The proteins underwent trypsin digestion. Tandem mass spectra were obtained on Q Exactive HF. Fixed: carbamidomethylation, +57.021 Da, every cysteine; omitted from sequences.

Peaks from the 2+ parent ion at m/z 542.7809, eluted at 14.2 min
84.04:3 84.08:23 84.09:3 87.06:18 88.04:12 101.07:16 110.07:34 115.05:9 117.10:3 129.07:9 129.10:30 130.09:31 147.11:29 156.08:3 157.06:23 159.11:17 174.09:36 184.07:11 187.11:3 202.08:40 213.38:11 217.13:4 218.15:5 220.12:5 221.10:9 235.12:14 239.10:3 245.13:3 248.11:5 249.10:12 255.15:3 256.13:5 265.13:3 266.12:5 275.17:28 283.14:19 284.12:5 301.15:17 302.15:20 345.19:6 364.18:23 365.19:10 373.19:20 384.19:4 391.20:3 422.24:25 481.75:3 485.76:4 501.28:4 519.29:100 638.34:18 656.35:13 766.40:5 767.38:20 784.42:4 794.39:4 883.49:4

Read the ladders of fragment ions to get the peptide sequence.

The uncharged mass of the precursor at m/z 542.7809 (2+) is 1083.547 Da.

y ladder from the C-terminus, baseline water + proton = 19.018:
y1 147.11: +128.09 = K
y2 218.15: +71.04 = A
y3 275.17: +57.02 = G
y4 422.24: +147.07 = F
y5 519.29: +97.05 = P
y6 656.35: +137.06 = H
y7 784.42: +128.07 = Q
What is left from the last y ion to MH+: 300.13 = a mass that would fit H + Y, or N + W

We read the b series from the N-terminus, starting from a proton (1.007):
b2 202.08: +201.07 = a mass that would fit N + S
b3 301.15: +99.07 = V

Putting the steps together: {201.07}VQHPFGAK. This is not a full sequence.

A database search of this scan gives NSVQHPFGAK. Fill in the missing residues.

- NS: calculated 201.075, observed 201.07
Peptide mass: 1083.546 Da (calculated).

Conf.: firm
Annotation: {"519.29": "y5", "202.08": "b2", "174.09": "a2", "110.07": "Imm-H", "130.09": "y1-NH3", "129.10": "y1-H2O", "147.11": "y1", "275.17": "y3", "422.24": "y4", "84.08": "Imm-K-NH3", "767.38": "y7-NH3", "302.15": "int(PFG)", "373.19": "int(PFGA)", "283.14": "b3-H2O", "87.06": "a1", "301.15": "b3", "159.11": "int(SV-CO)", "101.07": "Imm-Q", "235.12": "int(HP)", "656.35": "y6", "184.07": "b2-H2O", "129.07": "int(GA)", "284.12": "b3-NH3", "218.15": "y2", "784.42": "y7", "217.13": "int(PF-CO)", "384.19": "y7-NH3 2+", "485.76": "y9 2+", "187.11": "int(SV)", "84.04": "Imm-Q-NH3", "245.13": "int(PF)"}